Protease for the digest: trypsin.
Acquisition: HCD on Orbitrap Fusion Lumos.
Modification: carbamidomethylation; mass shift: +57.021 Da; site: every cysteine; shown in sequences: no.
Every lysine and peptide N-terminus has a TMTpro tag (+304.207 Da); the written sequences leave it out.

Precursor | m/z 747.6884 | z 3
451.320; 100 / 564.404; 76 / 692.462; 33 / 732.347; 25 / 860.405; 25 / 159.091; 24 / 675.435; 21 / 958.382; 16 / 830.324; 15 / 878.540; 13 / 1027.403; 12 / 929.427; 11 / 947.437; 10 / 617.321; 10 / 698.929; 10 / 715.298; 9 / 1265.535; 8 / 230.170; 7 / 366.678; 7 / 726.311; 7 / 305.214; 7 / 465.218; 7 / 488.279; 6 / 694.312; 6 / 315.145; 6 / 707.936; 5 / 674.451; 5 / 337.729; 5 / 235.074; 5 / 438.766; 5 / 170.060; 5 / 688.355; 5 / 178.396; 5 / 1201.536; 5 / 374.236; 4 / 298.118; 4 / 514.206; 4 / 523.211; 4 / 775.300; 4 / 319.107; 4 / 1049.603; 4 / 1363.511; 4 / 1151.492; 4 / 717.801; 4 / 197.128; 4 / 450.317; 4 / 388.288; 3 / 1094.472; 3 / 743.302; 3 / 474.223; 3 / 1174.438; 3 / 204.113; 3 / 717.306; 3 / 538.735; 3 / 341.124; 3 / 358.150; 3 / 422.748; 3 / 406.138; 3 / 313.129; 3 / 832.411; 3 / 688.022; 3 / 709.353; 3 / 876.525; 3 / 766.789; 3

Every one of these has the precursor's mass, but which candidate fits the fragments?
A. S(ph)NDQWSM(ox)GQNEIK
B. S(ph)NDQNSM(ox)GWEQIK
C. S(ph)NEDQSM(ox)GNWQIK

Choice C (S(ph)NEDQSM(ox)GNWQIK).

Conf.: 99%
Interpreted peaks:
451.32: y1
564.40: y2
692.46: y3
732.35: b4-H3PO4
860.41: b5-H3PO4
159.09: Imm-W
675.44: y3-NH3
958.38: b5
830.32: b4
878.54: y4
1027.40: b6-H2O
947.44: b6-H3PO4
617.32: b3-H3PO4
715.30: b3
1265.54: b9-H3PO4
305.21: tag ion
488.28: b2-H3PO4
315.15: WQ internal
674.45: y3-H2O
235.07: SM(ox) internal
319.11: M(ox)GN internal
1049.60: y6
1363.51: b9
1151.49: b8-H3PO4
1094.47: b7-H3PO4
1174.44: b7-H2O
358.15: GNW internal
406.14: SM(ox)GN internal